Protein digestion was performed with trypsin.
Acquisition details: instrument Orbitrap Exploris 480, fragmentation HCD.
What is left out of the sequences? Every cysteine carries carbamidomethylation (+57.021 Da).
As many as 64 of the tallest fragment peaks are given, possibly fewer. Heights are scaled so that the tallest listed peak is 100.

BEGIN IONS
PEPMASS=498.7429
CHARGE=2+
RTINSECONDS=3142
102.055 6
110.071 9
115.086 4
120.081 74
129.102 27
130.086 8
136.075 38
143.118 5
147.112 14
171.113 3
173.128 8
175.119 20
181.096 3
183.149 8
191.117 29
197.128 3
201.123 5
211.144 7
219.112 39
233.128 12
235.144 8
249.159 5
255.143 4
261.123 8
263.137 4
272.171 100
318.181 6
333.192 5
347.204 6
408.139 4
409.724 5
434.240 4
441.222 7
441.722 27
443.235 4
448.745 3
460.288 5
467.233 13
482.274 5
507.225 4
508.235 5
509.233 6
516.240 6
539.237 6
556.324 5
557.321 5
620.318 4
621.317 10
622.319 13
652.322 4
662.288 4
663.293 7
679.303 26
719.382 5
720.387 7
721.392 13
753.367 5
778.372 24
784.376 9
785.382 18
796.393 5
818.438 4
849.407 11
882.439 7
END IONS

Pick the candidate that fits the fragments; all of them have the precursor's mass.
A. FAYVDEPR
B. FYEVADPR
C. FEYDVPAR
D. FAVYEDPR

Answer D: FAVYEDPR. Matches among the b and y ions: 6 for A, 3 for B, 2 for C and 8 for D.

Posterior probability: 99%
Assignments: 272.17 (y2), 120.08 (Imm-F), 219.11 (b2), 136.08 (Imm-Y), 191.12 (a2), 679.30 (y5), 778.37 (y6), 175.12 (y1), 849.41 (y7), 235.14 (internal VY-28), 516.24 (y4), 318.18 (b3), 102.06 (Imm-E), 143.12 (internal AV-28), 263.14 (internal VY), 408.14 (internal YED), 255.14 (y2-17), 171.11 (internal AV)